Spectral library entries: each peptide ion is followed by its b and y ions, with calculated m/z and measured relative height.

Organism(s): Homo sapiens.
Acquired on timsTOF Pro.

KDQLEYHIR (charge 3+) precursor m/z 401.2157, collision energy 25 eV
244.129	643	b2
288.203	299	y2
294.666	734	y4^2+
372.188	310	b3
425.262	993	y3
485.272	435	b4
537.272	152	y8^2+
588.325	801	y4
614.314	327	b5
717.368	999	y5
830.452	231	y6

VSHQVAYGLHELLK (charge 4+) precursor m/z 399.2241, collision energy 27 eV
260.197	551	y2
276.150	388	b5^2+
320.195	947	y5^2+
324.167	603	b3
373.281	939	y3
452.225	853	b4
478.253	405	b9^2+
502.324	930	y4
522.298	500	y9^2+
551.294	568	b5
622.331	241	b6
639.382	999	y5
724.388	491	b13^2+
752.466	482	y6
809.488	388	y7
842.416	534	b8
1043.588	233	y9

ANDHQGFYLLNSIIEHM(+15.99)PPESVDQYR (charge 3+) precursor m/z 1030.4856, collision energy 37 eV
312.130	119	b6^2+
438.173	951	b4
466.241	285	y3
545.762	951	y9^2+
566.232	999	b5
623.253	797	b6
752.330	690	y12^2+
767.368	119	y6
770.322	595	b7
858.423	606	b15^2+
965.952	559	y16^2+
1000.470	761	b17^2+
1090.516	428	y9
1160.568	440	y19^2+
1312.608	523	b23^2+
1326.642	892	y22^2+

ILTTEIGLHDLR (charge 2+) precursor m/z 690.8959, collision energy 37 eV
227.175	309	b2
288.203	455	y2
328.223	342	b3
403.230	517	y3
429.271	443	b4
540.289	258	y4
558.313	303	b5
653.373	505	y5
671.397	152	b6
710.394	999	y6
728.419	258	b7
823.478	550	y7
952.521	348	y8
1053.569	270	y9
1093.589	157	b10
1154.616	342	y10
1267.700	73	y11

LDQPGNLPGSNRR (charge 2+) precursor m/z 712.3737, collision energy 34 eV
589.316	879	y5
625.294	879	b6
686.369	827	y6
970.518	482	y9
1067.570	999	y10

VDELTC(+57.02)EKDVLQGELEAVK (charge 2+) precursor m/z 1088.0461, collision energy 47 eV
317.218	585	y3
344.145	634	b3
446.261	585	y4
457.229	317	b4
558.277	950	b5
559.345	999	y5
688.388	621	y6
718.308	268	b6
745.409	938	y7
847.350	122	b7
873.468	646	y8
975.445	767	b8
986.552	268	y9
1085.620	122	y10
1090.472	670	b9
1189.541	548	b10
1200.647	268	y11
1302.625	487	b11
1457.785	621	y13

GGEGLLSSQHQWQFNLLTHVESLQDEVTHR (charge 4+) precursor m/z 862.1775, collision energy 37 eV
244.093	467	b3
301.114	773	b4
378.685	518	y6^2+
413.226	729	y3
414.198	642	b5
442.715	678	y7^2+
512.294	87	y4
527.282	372	b6
607.294	539	y10^2+
614.314	722	b7
640.805	481	b12^2+
641.337	510	y5
656.828	532	y11^2+
701.346	73	b8
704.834	460	b13^2+
725.358	73	y12^2+
756.363	933	y6
775.882	999	y13^2+
778.368	408	b14^2+
832.424	693	y14^2+
884.422	80	y7
891.932	481	b16^2+
945.987	474	y16^2+
966.464	248	b10
997.506	299	y8
1019.521	547	y17^2+
1067.527	387	b19^2+
1083.551	314	y18^2+
1084.538	372	y9
1176.590	277	y19^2+
1213.581	372	y10
1240.620	226	y20^2+
1312.649	153	y11

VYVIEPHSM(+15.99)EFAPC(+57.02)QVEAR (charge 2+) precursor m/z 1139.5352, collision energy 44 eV
362.207	999	b3
375.199	335	y3
474.267	287	y4
475.292	691	b4
604.334	212	b5
762.356	315	y6
859.409	294	y7
930.446	390	y8
1674.736	424	y14

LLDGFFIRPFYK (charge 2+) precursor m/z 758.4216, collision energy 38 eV
310.176	110	y2
399.224	746	b4
546.292	758	b5
554.297	648	y4
693.361	626	b6
710.398	582	y5
823.482	999	y6
962.546	274	b8
970.551	702	y7
1174.641	143	y9
1206.667	296	b10
1289.668	516	y10
1402.752	121	y11

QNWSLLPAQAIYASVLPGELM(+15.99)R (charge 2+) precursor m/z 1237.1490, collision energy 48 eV
322.154	471	y2
429.188	672	b3
516.220	643	b4
564.281	471	y4
621.302	672	y5
629.304	202	b5
718.355	999	y6
742.388	999	b6
831.439	624	y7
839.441	432	b7
910.478	413	b8
930.508	240	y8
1017.540	106	y9
1038.537	451	b9
1109.574	115	b10
1222.658	355	b11
1251.640	115	y11
1435.761	106	y13
1634.857	221	y15

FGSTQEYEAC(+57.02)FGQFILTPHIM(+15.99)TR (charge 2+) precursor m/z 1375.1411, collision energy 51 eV
423.202	692	y3
770.398	864	y6
871.445	903	y7
984.530	211	y8
1320.520	999	b11

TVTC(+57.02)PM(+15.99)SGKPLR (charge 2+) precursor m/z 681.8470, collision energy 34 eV
201.123	999	b2
385.256	652	y3
462.202	521	b4
513.351	478	y4
559.254	576	b5
570.372	152	y5
657.404	565	y6
793.322	271	b7
804.440	282	y7
901.492	847	y8
978.438	326	b9
1061.523	119	y9
1162.571	130	y10